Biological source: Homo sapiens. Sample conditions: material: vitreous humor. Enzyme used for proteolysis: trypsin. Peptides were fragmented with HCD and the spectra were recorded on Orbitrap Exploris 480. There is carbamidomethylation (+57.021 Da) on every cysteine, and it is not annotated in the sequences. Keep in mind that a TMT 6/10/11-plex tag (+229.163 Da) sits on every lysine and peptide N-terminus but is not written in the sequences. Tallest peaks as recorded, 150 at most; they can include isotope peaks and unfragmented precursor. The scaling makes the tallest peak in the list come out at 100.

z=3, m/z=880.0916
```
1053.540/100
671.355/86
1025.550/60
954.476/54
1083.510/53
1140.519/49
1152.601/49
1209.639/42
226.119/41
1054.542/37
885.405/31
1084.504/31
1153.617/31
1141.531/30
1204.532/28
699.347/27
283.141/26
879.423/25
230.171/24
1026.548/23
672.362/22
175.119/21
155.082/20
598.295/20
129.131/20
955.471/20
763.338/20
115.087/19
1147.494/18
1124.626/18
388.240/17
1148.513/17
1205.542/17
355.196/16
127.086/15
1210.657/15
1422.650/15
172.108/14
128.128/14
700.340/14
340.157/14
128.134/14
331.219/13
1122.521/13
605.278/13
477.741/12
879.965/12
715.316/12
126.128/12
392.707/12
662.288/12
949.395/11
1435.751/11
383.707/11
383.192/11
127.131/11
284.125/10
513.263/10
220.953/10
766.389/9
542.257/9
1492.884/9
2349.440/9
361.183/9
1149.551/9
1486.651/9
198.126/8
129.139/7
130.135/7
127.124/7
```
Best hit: TGP(+15.99)P(+15.99)GP(+15.99)P(+15.99)GVVGPQGPTGETGPM(+15.99)GER, low, 55%; else TGP(+15.99)P(+15.99)GP(+15.99)P(+15.99)GVVGPQGPTGETGP(+15.99)MGER, very low, 20%
Too few site-determining ions to place the modification firmly.
Observed mass: 2637.253 Da
Matched peaks (best match):
126.128: tag reporter
127.086: int. GP-CO
127.124: tag reporter
127.131: tag reporter
128.128: tag reporter
128.134: tag reporter
129.131: tag reporter
129.139: tag reporter
130.135: tag reporter
155.082: int. GP
175.119: y1
198.126: int. PQ-CO
226.119: int. PQ
230.171: whole tag
283.141: int. GPQ
284.125: int. GP(+15.99)P(+15.99)
331.219: b1
361.183: y3
383.192: int. P(+15.99)P(+15.99)GV
388.240: b2
598.295: y6-CH4SO
605.278: y5
662.288: y6
671.355: b5
672.362: b5 iso1
715.316: y14^2
763.338: y7
766.389: b6-H2O
885.405: y9-CH4SO
949.395: y9
954.476: b8
955.471: b8 iso1
1025.550: a9
1026.548: a9 iso1
1053.540: b9
1054.542: b9 iso1
1083.510: y11-CH4SO
1084.504: y11-CH4SO iso1
1140.519: y12-CH4SO
1141.531: y12-CH4SO iso1
1147.494: y11
1152.601: b10
1204.532: y12
1205.542: y12 iso1
1209.639: b11
1422.650: y15-CH4SO
1486.651: y15